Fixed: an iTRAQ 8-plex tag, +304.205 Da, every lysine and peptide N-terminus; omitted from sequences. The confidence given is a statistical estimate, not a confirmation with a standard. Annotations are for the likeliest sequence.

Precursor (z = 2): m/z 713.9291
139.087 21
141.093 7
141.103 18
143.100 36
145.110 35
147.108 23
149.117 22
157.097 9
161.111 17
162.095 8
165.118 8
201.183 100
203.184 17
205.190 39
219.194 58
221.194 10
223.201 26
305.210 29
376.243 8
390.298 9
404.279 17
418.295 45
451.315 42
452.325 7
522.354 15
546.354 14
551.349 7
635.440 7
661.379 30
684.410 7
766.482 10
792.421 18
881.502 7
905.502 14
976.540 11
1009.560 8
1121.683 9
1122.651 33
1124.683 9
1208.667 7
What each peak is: [(451.315, "y1 +K"), (522.354, "y2 +A"), (635.440, "y3 +L"), (766.482, "y4 +M"), (881.502, "y5 +D"), (1009.560, "y6 +Q"), (418.295, "b1 +L"), (546.354, "b2 +Q"), (661.379, "b3 +D"), (792.421, "b4 +M"), (905.502, "b5 +L"), (976.540, "b6 +A"), (390.298, "a1"), (305.210, "intact tag")]
Likeliest peptide: LQDMLAK
Assignment confidence: almost certain
Modified residues: only the fixed ones
Molecular formula: C49[13C]14H111N15[15N]2O17S
Theoretical neutral mass: 1425.8475 Da
Bond coverage: 6 of 6
Precursor neutral mass: 1425.844 Da
Order not fixed by the main ion series: none

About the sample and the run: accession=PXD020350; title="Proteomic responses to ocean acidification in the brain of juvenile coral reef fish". Biological source: Acanthochromis polyacanthus. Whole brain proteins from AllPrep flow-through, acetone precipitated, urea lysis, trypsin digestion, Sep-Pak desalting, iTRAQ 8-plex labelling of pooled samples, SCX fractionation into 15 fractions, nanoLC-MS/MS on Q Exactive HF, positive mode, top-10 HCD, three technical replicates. Protease for the digest: trypsin. The instrument was Q Exactive HF.